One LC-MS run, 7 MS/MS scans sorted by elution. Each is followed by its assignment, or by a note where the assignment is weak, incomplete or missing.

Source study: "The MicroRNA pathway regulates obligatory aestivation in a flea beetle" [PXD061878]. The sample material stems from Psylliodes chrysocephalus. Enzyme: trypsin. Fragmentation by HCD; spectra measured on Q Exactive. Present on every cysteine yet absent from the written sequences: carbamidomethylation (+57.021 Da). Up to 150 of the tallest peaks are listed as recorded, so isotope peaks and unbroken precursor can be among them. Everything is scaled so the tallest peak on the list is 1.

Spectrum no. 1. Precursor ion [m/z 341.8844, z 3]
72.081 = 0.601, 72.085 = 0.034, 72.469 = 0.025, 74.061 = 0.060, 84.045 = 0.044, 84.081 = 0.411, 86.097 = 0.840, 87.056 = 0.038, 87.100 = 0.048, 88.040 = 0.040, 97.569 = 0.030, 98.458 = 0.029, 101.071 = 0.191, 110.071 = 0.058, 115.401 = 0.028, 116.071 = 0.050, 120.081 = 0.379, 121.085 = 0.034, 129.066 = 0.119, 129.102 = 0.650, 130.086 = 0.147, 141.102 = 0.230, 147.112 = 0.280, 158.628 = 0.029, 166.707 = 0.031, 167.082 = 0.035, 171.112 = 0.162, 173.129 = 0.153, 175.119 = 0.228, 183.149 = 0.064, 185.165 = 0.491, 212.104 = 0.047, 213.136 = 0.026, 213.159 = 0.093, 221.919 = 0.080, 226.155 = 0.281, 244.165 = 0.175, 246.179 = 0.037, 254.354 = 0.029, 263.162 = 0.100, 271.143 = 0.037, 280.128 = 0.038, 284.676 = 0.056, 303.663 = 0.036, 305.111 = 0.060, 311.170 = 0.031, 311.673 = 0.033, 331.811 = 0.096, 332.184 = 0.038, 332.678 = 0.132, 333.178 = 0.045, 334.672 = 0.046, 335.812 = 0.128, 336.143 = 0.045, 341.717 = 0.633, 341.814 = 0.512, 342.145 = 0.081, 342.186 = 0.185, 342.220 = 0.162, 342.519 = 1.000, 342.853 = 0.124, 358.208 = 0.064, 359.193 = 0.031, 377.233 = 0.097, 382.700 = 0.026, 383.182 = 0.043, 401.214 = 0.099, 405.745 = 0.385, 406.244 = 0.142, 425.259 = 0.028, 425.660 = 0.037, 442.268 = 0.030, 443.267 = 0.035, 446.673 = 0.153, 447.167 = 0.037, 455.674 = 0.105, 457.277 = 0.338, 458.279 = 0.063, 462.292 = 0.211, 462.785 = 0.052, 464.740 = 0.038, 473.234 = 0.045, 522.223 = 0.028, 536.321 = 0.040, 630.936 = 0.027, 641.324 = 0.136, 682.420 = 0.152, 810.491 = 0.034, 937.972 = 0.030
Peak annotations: 147.112 is y1+ +K, 74.061 is y1++, 246.179 is y2+ +V, 457.277 is y4+ +PN, 682.420 is y6+ +PK, 377.233 is y7++ +A, 810.491 is y8+ +G, 405.745 is y8++, 462.292 is y9++ +L, 213.159 is b2+ +VL, 129.102 is y1-H2O+, 130.086 is y1-NH3+, 284.676 is y5-NH3++, 185.165 is a2+, 101.071 is int(GA-CO), 129.066 is int(GA), 171.112 is int(LG), 212.104 is int(PN), 226.155 is int(PK), 311.170 is int(PNV), 536.321 is int(PKPNV), 72.081 is immonium V, 84.081 is immonium K-NH3, 86.097 is immonium L/I, 87.056 is immonium N, 87.100 is immonium L/I M+1, 406.244 is y8++ M+1, 458.279 is y4+ M+1
Hits:
1. VLGAPKPNVK selected as M+1	confident, 99%

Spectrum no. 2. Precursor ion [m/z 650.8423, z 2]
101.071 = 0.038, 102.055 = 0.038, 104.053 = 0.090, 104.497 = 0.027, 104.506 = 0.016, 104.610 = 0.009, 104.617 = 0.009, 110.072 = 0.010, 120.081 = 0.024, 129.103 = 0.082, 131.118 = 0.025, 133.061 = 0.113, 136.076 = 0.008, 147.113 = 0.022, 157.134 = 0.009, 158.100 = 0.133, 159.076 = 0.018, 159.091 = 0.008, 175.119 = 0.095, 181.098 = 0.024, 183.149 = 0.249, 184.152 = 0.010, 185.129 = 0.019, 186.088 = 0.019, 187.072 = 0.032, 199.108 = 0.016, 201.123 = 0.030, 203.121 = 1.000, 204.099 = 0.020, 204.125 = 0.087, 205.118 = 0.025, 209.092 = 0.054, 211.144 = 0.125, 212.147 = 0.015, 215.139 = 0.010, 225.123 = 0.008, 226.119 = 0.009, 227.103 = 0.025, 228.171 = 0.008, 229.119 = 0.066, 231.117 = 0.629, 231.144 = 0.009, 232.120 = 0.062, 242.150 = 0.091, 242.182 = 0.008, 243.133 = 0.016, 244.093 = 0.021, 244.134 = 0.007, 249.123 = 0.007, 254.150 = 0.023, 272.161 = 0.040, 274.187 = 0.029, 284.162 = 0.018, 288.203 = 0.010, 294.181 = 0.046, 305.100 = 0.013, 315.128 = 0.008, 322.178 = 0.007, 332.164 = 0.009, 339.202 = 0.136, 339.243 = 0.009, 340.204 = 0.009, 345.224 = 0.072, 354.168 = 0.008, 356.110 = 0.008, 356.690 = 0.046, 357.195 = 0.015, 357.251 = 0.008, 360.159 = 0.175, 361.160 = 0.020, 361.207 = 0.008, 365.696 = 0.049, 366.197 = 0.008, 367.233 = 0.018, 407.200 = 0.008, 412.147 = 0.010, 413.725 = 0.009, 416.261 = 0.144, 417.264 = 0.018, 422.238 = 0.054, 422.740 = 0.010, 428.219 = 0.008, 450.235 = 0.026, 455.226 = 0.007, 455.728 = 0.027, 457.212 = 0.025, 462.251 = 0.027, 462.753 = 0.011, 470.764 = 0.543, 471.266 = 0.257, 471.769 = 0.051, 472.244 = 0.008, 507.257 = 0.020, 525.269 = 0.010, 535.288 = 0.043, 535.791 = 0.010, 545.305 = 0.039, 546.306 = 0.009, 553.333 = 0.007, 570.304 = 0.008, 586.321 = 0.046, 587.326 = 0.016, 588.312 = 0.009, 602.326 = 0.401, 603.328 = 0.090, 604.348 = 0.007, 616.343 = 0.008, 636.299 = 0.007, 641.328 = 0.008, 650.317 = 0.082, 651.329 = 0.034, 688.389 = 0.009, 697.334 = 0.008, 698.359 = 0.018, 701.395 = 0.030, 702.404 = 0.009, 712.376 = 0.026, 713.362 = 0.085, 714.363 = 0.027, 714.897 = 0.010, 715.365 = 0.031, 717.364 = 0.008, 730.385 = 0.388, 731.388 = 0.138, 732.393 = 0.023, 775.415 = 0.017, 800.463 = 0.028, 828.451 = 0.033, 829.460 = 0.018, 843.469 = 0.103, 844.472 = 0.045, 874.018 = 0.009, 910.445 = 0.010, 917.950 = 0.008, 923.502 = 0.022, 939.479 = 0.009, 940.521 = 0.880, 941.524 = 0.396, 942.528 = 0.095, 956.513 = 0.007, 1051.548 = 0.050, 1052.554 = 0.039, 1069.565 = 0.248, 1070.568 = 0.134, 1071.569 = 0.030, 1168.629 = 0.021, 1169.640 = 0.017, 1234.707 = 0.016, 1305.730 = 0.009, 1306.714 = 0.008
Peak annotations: 147.113 is y1+ +K, 361.207 is y3+ +VD, 586.321 is y5+ +PQ, 715.365 is y6+ +E, 828.451 is y7+ +I, 956.513 is y8+ +Q, 472.244 is b4+, 939.479 is b8+, 129.103 is y1-H2O+, 101.071 is immonium Q, 102.055 is immonium E, 587.326 is y5+ M+1, 829.460 is y7+ M+1
Hits:
1. TELQIEPQVDK selected as M+1	possible, 55%
2. other	possible, 45%

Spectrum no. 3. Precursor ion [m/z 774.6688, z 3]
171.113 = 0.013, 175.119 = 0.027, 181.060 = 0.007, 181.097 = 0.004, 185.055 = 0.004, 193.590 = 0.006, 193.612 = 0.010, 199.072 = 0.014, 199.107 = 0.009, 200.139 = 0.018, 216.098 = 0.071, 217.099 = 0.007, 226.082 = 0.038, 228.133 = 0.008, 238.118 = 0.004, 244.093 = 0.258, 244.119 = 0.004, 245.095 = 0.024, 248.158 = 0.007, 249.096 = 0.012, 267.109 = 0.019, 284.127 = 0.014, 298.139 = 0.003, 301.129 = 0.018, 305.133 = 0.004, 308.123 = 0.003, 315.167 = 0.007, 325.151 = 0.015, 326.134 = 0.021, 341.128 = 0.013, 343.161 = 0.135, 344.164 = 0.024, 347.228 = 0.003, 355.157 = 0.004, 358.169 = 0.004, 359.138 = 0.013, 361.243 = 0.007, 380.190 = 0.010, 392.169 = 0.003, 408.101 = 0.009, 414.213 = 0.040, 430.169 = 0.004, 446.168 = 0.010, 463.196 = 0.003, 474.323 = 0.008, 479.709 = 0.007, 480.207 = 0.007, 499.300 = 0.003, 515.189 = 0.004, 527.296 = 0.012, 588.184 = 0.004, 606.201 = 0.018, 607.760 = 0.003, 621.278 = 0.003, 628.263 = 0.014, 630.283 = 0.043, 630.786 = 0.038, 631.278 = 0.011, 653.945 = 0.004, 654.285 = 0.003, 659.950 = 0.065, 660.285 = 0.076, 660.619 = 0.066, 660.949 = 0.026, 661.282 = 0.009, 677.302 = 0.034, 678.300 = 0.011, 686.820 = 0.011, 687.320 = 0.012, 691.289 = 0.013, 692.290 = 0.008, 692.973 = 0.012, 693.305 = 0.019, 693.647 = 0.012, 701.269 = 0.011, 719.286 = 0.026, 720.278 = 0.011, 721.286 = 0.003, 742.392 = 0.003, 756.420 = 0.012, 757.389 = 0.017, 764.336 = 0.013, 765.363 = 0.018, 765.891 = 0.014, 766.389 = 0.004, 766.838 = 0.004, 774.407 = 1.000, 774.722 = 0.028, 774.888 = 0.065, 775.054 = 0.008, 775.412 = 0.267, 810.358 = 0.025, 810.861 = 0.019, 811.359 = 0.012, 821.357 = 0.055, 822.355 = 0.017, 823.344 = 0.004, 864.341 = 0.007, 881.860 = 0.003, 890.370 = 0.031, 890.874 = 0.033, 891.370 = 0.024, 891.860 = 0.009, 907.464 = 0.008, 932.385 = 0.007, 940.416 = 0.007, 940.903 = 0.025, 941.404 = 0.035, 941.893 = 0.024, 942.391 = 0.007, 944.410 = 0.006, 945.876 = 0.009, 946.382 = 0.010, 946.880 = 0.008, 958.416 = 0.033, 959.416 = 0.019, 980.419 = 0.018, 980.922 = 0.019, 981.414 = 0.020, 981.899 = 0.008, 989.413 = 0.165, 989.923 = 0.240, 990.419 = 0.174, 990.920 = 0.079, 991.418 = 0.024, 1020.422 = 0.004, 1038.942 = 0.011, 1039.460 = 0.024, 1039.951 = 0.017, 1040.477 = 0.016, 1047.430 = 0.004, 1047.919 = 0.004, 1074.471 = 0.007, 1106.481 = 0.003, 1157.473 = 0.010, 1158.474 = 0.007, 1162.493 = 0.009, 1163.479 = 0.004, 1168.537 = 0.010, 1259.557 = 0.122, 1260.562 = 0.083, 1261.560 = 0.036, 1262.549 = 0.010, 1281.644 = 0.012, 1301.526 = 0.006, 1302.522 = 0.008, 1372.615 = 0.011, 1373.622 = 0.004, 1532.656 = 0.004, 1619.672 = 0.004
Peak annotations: 175.119 is y1+ +R, 392.169 is y3+ +GC, 677.302 is y6+ +PTS, 764.336 is y7+ +S, 821.357 is y8+ +G, 958.416 is y9+ +H, 479.709 is y9++, 1162.493 is y11+ +GF, 1259.557 is y12+ +P, 630.283 is y12++, 686.820 is y13++ +L, 1532.656 is y14+ +C, 766.838 is y14++, 810.358 is y15++ +S, 890.370 is y16++ +C, 940.903 is y17++ +T, 989.413 is y18++ +P, 659.950 is y18+++, 1038.942 is y19++ +V, 692.973 is y19+++, 244.093 is b2+ +NE, 343.161 is b3+ +V, 940.416 is y9-H2O+, 621.278 is y12-H2O++, 881.860 is y16-NH3++, 932.385 is y17-NH3++, 980.419 is y18-H2O++, 226.082 is b2-H2O+, 325.151 is b3-H2O+, 326.134 is b3-NH3+, 216.098 is a2+, 315.167 is a3+, 171.113 is int(PT-CO), 181.097 is int(PT-H2O), 199.107 is int(PT), 341.128 is int(PTC-H2O), 359.138 is int(PTC), 408.101 is int(CSC), 446.168 is int(PTCS), 606.201 is int(PTCSC), 719.286 is int(PTCSCL), 217.099 is a2+ M+1, 245.095 is b2+ M+1, 344.164 is b3+ M+1, 480.207 is y9++ M+1, 630.786 is y12++ M+1, 660.285 is y18+++ M+1, 660.619 is y18+++ M+2, 660.949 is y18+++ M+3, 678.300 is y6+ M+1, 687.320 is y13++ M+1, 693.305 is y19+++ M+1, 810.861 is y15++ M+1, 811.359 is y15++ M+2, 822.355 is y8+ M+1, 890.874 is y16++ M+1, 891.370 is y16++ M+2, 941.404 is y17++ M+1, 959.416 is y9+ M+1, 980.922 is y18-H2O++ M+1, 989.923 is y18++ M+1, 990.419 is y18++ M+2, 990.920 is y18++ M+3, 1260.562 is y12+ M+1, 1261.560 is y12+ M+2
Hits:
1. NEVPTCSCLPGFHGSPTSGCR selected as M+2	confident, 99%

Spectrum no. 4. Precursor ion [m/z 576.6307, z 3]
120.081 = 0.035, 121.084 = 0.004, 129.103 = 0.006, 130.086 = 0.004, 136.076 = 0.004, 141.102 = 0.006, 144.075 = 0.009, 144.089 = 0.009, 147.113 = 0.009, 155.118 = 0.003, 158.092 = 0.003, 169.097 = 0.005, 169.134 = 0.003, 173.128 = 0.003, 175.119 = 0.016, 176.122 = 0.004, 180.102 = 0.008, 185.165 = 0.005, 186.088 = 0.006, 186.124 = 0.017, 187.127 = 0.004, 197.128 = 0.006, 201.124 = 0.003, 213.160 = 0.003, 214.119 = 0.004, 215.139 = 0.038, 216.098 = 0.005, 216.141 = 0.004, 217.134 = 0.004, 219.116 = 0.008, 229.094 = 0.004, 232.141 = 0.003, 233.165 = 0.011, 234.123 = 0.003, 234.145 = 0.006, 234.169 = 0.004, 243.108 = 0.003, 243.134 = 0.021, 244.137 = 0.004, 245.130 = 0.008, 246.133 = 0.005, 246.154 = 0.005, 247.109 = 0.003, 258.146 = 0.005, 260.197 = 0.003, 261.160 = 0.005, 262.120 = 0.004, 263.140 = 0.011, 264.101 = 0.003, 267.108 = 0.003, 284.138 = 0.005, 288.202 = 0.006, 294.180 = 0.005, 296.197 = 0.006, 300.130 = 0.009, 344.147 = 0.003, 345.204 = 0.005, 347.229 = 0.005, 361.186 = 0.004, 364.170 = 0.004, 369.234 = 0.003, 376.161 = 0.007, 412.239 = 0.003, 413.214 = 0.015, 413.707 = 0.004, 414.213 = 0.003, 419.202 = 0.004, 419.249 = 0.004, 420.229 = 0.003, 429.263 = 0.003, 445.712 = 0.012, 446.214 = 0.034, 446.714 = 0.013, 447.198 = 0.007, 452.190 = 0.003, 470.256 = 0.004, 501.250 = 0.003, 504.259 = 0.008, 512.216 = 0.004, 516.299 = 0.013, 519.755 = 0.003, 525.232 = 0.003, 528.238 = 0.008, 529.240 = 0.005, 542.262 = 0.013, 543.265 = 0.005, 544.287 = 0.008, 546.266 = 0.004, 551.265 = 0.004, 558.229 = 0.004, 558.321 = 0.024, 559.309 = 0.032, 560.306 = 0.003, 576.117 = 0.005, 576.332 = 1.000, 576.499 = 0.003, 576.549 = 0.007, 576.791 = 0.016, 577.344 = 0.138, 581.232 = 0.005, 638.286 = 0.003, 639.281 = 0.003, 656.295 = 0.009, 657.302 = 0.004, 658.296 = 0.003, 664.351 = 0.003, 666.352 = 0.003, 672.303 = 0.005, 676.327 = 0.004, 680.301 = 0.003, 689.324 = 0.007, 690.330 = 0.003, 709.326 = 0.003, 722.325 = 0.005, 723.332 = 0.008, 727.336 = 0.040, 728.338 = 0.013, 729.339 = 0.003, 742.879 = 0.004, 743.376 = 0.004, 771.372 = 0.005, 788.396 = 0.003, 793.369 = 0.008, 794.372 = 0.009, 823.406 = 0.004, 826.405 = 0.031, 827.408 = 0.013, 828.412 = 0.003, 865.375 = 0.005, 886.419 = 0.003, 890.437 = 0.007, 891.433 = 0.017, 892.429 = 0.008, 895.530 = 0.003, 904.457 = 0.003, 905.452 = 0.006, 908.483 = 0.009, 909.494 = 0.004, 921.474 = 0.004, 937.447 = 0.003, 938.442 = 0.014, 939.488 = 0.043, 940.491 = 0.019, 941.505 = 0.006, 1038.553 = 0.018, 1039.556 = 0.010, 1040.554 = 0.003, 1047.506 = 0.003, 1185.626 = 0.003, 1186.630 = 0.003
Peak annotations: 147.113 is y1+ +K, 413.214 is y3+ +HE, 528.238 is y4+ +D, 656.295 is y5+ +Q, 727.336 is y6+ +A, 364.170 is y6++, 826.405 is y7+ +V, 413.707 is y7++, 939.488 is y8+ +L, 1038.553 is y9+ +V, 1185.626 is y10+ +F, 742.879 is y13++ +ANN, 243.134 is b2+ +LE, 542.262 is b5+ +ANN, 689.324 is b6+ +F, 788.396 is b7+ +V, 129.103 is y1-H2O+, 130.086 is y1-NH3+, 258.146 is y2-H2O+, 638.286 is y5-H2O+, 709.326 is y6-H2O+, 921.474 is y8-H2O+, 525.232 is b5-NH3+, 672.303 is b6-NH3+, 771.372 is b7-NH3+, 215.139 is a2+, 300.130 is int(ANN), 361.186 is int(NFV), 376.161 is int(NNF), 447.198 is int(ANNF), 452.190 is int(AQDH), 120.081 is immonium F, 121.084 is immonium F M+1, 216.141 is a2+ M+1, 244.137 is b2+ M+1, 414.213 is y7++ M+1, 529.240 is y4+ M+1, 543.265 is b5+ M+1, 657.302 is y5+ M+1, 690.330 is b6+ M+1, 728.338 is y6+ M+1, 729.339 is y6+ M+2, 743.376 is y13++ M+1, 827.408 is y7+ M+1, 828.412 is y7+ M+2, 940.491 is y8+ M+1, 1039.556 is y9+ M+1, 1040.554 is y9+ M+2, 1186.630 is y10+ M+1
Hits:
1. LEANNFVLVAQDHEK selected as M+1	confident, 99%

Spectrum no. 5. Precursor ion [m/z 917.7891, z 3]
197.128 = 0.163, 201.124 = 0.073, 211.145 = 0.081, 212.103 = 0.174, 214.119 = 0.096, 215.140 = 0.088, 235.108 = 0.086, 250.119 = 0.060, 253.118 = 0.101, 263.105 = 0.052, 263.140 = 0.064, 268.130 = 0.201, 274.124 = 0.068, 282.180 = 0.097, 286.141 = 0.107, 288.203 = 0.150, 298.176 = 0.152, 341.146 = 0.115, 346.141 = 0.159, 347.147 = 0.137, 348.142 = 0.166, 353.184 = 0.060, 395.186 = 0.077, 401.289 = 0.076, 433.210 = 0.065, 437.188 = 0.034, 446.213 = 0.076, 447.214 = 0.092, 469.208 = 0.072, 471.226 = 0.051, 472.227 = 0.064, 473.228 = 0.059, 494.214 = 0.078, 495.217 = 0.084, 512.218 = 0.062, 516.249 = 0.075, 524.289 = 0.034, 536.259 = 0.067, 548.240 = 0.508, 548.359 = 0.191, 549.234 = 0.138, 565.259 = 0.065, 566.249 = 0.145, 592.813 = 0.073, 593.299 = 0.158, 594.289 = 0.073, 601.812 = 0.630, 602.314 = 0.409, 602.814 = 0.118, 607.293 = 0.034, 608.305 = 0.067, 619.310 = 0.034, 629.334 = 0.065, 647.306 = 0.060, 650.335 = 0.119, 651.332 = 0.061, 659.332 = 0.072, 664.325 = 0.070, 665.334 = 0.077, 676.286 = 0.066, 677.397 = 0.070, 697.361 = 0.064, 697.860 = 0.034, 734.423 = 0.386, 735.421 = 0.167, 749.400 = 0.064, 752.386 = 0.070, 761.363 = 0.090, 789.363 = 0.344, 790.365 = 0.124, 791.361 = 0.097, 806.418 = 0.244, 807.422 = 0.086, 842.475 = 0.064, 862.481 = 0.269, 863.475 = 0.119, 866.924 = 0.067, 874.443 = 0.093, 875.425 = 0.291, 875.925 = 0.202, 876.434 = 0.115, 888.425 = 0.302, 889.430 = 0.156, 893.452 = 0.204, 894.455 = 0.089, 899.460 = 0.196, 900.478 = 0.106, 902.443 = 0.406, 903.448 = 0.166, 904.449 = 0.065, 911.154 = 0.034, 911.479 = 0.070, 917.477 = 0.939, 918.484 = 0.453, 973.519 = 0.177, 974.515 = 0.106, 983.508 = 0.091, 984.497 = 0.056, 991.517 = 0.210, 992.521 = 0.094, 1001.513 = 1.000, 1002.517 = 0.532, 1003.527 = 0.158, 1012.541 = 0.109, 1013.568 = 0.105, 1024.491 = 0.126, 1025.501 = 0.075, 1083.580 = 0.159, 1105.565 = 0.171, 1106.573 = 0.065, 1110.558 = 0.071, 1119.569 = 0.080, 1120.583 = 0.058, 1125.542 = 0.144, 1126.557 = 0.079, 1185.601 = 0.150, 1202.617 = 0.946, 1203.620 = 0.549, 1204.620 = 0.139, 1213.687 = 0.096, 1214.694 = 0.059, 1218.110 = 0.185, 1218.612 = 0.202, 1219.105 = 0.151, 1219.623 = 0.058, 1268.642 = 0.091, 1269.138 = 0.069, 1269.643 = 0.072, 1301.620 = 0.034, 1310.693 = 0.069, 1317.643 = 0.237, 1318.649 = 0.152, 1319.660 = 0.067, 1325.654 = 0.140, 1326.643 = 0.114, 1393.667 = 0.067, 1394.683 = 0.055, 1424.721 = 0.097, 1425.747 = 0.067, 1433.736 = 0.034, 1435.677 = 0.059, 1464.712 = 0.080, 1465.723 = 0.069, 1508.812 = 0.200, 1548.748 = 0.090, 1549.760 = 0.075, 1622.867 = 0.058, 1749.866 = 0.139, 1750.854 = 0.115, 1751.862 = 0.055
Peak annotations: 288.203 is y2+ +LR, 401.289 is y3+ +L, 548.359 is y4+ +F, 677.397 is y5+ +E, 734.423 is y6+ +G, 862.481 is y7+ +Q, 991.517 is y8+ +E, 1105.565 is y9+ +N, 1202.617 is y10+ +P, 601.812 is y10++, 1317.643 is y11+ +D, 659.332 is y11++, 1464.712 is y12+ +F, 1749.866 is y15+ +PST, 875.425 is y15++, 211.145 is b2+ +LP, 629.334 is b6+, 789.363 is b7+ +C, 902.443 is b8+ +I, 1001.513 is b9+ +V, 1185.601 is b11+ +PS, 1433.736 is b13+ +TF, 1548.748 is b14+ +D, 973.519 is y8-H2O+, 592.813 is y10-H2O++, 593.299 is y10-NH3++, 866.924 is y15-NH3++, 983.508 is b9-H2O+, 1268.642 is b12-H2O+, 761.363 is a7+, 197.128 is int(VP), 212.103 is int(PN), 235.108 is int(FD-CO), 263.105 is int(FD), 268.130 is int(PST-H2O), 274.124 is int(CI), 286.141 is int(PST), 341.146 is int(PNE), 353.184 is int(PPGT), 433.210 is int(PSTF), 437.188 is int(YCI), 469.208 is int(PNEQ), 516.249 is int(PPGTY), 536.259 is int(YCIV), 548.240 is int(PSTFD), 602.314 is y10++ M+1, 602.814 is y10++ M+2, 735.421 is y6+ M+1, 790.365 is b7+ M+1, 791.361 is b7+ M+2, 875.925 is y15++ M+1, 876.434 is y15++ M+2, 903.448 is b8+ M+1, 904.449 is b8+ M+2, 974.515 is y8-H2O+ M+1, 992.521 is y8+ M+1, 1002.517 is b9+ M+1, 1003.527 is b9+ M+2, 1106.573 is y9+ M+1, 1203.620 is y10+ M+1, 1204.620 is y10+ M+2, 1269.643 is b12-H2O+ M+1, 1318.649 is y11+ M+1, 1319.660 is y11+ M+2, 1465.723 is y12+ M+1, 1549.760 is b14+ M+1
Hits:
1. LPPGTYCIVPSTFDPNEQGEFLLR selected as M+1	confident, 98%

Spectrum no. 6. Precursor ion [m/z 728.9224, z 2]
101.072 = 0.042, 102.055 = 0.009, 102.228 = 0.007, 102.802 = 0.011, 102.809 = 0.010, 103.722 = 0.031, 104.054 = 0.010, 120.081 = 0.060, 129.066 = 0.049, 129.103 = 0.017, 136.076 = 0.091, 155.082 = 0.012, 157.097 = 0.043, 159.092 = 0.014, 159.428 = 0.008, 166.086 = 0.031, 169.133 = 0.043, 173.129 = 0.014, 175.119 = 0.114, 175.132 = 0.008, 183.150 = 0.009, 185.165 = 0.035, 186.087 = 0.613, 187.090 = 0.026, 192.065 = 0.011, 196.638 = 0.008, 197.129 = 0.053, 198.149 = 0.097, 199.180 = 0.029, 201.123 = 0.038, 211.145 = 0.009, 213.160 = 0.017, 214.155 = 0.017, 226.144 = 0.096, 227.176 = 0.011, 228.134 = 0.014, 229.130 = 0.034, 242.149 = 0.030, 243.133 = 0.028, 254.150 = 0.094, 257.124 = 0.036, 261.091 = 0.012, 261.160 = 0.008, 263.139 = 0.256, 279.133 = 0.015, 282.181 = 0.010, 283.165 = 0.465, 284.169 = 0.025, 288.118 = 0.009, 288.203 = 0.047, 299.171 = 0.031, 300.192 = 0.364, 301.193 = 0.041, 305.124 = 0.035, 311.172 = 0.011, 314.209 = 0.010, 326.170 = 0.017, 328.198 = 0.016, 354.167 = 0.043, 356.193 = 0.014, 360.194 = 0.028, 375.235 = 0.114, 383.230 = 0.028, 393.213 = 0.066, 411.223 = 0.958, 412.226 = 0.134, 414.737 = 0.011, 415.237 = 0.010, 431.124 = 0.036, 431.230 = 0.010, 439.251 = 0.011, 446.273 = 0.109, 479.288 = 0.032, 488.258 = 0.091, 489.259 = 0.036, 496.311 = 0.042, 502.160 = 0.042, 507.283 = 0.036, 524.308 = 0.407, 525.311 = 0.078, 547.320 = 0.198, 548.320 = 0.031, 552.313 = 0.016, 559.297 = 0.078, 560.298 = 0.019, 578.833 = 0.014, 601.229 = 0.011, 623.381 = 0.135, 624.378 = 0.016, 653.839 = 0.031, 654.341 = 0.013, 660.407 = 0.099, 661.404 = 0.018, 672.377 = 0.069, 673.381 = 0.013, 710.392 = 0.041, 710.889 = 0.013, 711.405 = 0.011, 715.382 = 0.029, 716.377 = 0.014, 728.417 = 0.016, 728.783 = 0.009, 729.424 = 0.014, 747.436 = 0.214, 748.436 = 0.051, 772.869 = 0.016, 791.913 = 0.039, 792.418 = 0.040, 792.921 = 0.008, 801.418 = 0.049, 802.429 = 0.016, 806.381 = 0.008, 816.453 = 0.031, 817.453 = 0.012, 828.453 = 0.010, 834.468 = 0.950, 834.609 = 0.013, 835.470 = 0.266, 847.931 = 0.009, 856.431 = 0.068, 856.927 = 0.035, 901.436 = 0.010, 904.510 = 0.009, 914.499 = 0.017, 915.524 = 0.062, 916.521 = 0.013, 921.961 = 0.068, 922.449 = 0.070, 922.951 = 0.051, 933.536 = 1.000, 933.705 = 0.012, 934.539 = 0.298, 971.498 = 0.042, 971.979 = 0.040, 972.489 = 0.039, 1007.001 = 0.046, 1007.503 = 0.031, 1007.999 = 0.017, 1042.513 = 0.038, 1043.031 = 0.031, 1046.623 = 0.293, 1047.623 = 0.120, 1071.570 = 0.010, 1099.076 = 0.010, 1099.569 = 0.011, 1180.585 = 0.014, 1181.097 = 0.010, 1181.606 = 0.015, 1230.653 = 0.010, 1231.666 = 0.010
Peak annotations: 175.119 is y1+ +R, 288.203 is y2+ +L, 375.235 is y3+ +S, 446.273 is y4+ +A, 547.320 is y5+ +T, 660.407 is y6+ +I, 747.436 is y7+ +S, 834.468 is y8+ +S, 933.536 is y9+ +V, 672.377 is y13++, 227.176 is b2+ +LI, 314.209 is b3+ +S, 524.308 is b5+ +Q(-nh3)V, 623.381 is b6+ +V, 816.453 is y8-H2O+, 915.524 is y9-H2O+, 507.283 is b5-NH3+, 199.180 is a2+, 496.311 is a5+, 173.129 is int(IS-CO), 201.123 is int(IS), 411.223 is int(ISQ(-nh3)V), 412.226 is int(ISQ(-nh3)V) M+1, 525.311 is b5+ M+1, 548.320 is y5+ M+1, 748.436 is y7+ M+1, 817.453 is y8-H2O+ M+1, 835.470 is y8+ M+1, 916.521 is y9-H2O+ M+1, 934.539 is y9+ M+1
Hits:
1. LISQ(-nh3)VVSSITASLR	likely, 75%
2. other	unlikely, 25%

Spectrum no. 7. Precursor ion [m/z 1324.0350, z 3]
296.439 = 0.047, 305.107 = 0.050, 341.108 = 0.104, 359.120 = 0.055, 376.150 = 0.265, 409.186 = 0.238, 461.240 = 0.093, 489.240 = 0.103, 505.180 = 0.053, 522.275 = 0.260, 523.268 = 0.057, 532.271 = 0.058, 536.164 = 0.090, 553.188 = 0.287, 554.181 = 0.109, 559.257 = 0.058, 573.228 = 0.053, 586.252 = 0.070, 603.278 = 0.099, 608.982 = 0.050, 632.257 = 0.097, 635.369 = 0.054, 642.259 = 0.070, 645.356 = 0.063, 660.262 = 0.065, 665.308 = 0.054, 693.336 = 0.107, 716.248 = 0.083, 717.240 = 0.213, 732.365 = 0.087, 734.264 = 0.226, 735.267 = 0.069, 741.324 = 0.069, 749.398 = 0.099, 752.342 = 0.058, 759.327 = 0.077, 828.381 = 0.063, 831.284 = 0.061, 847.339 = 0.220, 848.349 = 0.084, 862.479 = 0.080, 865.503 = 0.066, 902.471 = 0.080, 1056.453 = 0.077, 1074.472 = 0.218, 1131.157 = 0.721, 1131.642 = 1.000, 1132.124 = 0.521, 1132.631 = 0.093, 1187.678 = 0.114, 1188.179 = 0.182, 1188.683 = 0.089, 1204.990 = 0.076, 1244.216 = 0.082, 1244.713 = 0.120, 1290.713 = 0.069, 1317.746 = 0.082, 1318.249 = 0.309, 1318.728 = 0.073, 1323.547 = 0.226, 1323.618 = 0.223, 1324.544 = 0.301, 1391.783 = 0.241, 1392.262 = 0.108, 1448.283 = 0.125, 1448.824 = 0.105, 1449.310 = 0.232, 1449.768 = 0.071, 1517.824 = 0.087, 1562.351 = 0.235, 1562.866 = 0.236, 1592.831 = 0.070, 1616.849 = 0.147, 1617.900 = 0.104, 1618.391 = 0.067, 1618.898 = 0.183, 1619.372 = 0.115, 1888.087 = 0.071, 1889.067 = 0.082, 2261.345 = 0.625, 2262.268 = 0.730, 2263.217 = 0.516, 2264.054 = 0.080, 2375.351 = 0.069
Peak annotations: 902.471 is y7+, 1290.713 is y10+ +KLF, 1617.900 is y13+ +VN(deam)L, 1889.067 is y16+ +SAI, 2262.268 is y19+ +PLY, 1131.642 is y19++, 2375.351 is y20+ +I, 1188.179 is y20++, 1318.249 is y22++ +FL, 1391.783 is y23++ +F, 1448.824 is y24++ +N, 1562.351 is y26++ +NI, 1618.898 is y27++ +I, 359.120 is b3+ +EDN, 734.264 is b6+ +PDY, 847.339 is b7+ +I, 1074.472 is b9+ +NI, 341.108 is b3-H2O+, 553.188 is b5-H2O+, 554.181 is b5-NH3+, 716.248 is b6-H2O+, 717.240 is b6-NH3+, 1056.453 is b9-H2O+, 376.150 is int(PDY), 409.186 is int(NFF), 461.240 is int(PLYS), 603.278 is int(PDYIN), 645.356 is int(PLYSAI), 735.267 is b6+ M+1, 848.349 is b7+ M+1, 1188.683 is y20++ M+1, 1562.866 is y26++ M+1
Hits:
1. EDNPDYININFFLIPLYSAIVN(deam)LKLFFYQFGIK	likely, 80%
2. other	unlikely, 20%